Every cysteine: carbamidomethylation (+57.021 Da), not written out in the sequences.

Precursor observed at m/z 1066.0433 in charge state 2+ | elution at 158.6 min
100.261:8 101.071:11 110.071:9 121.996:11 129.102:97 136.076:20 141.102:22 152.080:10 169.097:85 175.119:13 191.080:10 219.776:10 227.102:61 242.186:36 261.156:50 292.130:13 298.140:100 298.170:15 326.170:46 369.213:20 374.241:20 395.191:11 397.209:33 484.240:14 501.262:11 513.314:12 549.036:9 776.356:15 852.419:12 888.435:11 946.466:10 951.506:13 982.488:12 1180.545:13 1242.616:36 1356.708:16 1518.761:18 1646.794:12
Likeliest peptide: APEVSQYIYQVYDSILKN at M+1 - 0.90
Formula: C98H148N22O31
Monoisotopic mass: 2129.0681 Da
Protein match: AP-2 complex subunit beta (AP2B1, P63010)
Residues: 920-937
Taxon: Homo sapiens
Measured neutral mass: 2130.072 Da (M+1 peak)
Residues whose order the peaks leave open: A1-P2, Y7-I8, Y9-Q10, V11-I15, K17-N18
Fragment ions:
100.261 8 ?
101.071 11 Q immonium
110.071 9 ?
121.996 11 ?
129.102 97 ?
136.076 20 Y immonium
141.102 22 a2+
152.080 10 ?
169.097 85 b2+
175.119 13 ?
191.080 10 ?
219.776 10 ?
227.102 61 PE internal
242.186 36 LK internal
261.156 50 y2+
292.130 13 QY internal
298.140 100 b3+
298.170 15 ?
326.170 46 PEV internal
369.213 20 a4+
374.241 20 y3+
395.191 11 ?
397.209 33 b4+
484.240 14 b5+
501.262 11 ?
513.314 12 ?
549.036 9 ?
776.356 15 ?
852.419 12 ?
888.435 11 b8+
946.466 10 ?
951.506 13 y8+
982.488 12 ?
1180.545 13 ?
1242.616 36 y10+
1356.708 16 ?
1518.761 18 y12+
1646.794 12 ?

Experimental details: The specimen is from Homo sapiens. The fragmentation method was HCD.